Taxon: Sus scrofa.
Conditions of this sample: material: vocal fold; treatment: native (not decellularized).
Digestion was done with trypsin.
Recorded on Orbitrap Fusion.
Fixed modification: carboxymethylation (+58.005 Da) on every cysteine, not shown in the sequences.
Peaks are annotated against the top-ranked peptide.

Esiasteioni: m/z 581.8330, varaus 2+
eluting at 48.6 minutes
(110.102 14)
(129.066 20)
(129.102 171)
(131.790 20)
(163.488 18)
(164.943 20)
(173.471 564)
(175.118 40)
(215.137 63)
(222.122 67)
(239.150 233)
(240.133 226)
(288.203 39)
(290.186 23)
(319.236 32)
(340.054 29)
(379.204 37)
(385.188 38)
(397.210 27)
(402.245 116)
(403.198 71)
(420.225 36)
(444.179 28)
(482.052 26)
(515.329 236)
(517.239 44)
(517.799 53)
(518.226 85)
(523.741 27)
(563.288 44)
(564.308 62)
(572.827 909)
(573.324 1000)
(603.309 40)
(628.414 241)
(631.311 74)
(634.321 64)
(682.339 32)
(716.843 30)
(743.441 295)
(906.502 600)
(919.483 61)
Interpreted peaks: y1 175.118 | b2-H2O 239.150 | b2-NH3 240.133 | y2 288.203 | y3 402.245 | b3-NH3 403.198 | b3 420.225 | y4 515.329 | b4-H2O 517.239 | y8++ 517.799 | b4-NH3 518.226 | precursor-H2O++ 572.827 | precursor-NH3++ 573.324 | y5 628.414 | b5-NH3 631.311 | y6 743.441 | y7 906.502
Best match: QKYDIINLR
Probability: 0.99
Elemental formula: C52H87N15O15
Cleavages seen: 8 of 8
Species: Sus scrofa
Precursor neutral mass: 1161.651 Da
Residues the ladder does not order: none